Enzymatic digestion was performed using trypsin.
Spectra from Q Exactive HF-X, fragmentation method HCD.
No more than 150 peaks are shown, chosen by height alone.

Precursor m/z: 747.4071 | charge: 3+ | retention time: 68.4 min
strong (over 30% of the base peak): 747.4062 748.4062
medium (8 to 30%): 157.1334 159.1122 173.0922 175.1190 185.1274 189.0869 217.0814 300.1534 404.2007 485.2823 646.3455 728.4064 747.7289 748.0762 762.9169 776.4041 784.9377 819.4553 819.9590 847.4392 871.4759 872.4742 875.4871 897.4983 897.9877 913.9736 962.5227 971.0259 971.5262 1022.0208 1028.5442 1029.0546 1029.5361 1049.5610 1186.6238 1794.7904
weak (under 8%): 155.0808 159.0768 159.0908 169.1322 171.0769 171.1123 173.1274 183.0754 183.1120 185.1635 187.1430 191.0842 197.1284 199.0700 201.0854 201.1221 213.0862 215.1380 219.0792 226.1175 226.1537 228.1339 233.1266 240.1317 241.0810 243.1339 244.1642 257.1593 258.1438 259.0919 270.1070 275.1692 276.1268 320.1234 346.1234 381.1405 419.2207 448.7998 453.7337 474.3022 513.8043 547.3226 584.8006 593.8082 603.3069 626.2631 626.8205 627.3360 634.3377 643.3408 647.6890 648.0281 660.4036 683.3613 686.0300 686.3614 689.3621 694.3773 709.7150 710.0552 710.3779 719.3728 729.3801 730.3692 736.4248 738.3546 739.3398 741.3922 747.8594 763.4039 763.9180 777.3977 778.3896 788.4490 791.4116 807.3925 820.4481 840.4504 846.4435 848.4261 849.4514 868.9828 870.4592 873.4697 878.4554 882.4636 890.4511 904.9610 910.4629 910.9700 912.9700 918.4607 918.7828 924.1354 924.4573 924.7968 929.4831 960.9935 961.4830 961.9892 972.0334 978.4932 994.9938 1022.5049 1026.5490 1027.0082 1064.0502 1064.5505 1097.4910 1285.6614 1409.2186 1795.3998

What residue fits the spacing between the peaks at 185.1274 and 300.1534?
The separation is 115.0260, consistent with aspartate (D) at residue mass 115.0269.

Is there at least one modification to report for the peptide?
No, none.

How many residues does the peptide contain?
It has 21 residues.

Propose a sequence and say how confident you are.
  LADFGVLHRNELSGALTGLTR (prob. 99%)

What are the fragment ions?
precursor+++ at 747.4062; y(1) at 175.1190; y(18)-NH3++ at 962.5227; y(17)++ at 897.4983; y(19)++ at 1028.5442; y(15)++ at 819.4553; a(2) at 157.1334; y(19)++ isotope at 1029.0546; b(3) at 300.1534; b(17)++ at 897.9877; b(16)++ at 847.4392; y(14)++ at 762.9169; y(15)++ isotope at 819.9590; y(9) at 875.4871; y(18)++ at 971.0259; b(2) at 185.1274; y(18)++ isotope at 971.5262; y(13)++ at 694.3773; internal-LSG at 258.1438; y(18)+++ at 647.6890; y(20)++ isotope at 1064.5505; internal-DFG at 320.1234; y(5) at 547.3226; b(11)++ at 626.8205; y(16)++ at 868.9828; internal-LSG-H2O at 240.1317; y(8) at 788.4490; y(18)+++ isotope at 648.0281; y(20)+++ at 709.7150; y(19)+++ isotope at 686.3614; y(20)+++ isotope at 710.0552; y(20)++ at 1064.0502; b(12)++ at 683.3613; y(18)++ 2nd isotope at 972.0334; b(6) at 603.3069; precursor-H2O+++ at 741.3922; y(19)+++ at 686.0300; y(6) at 660.4036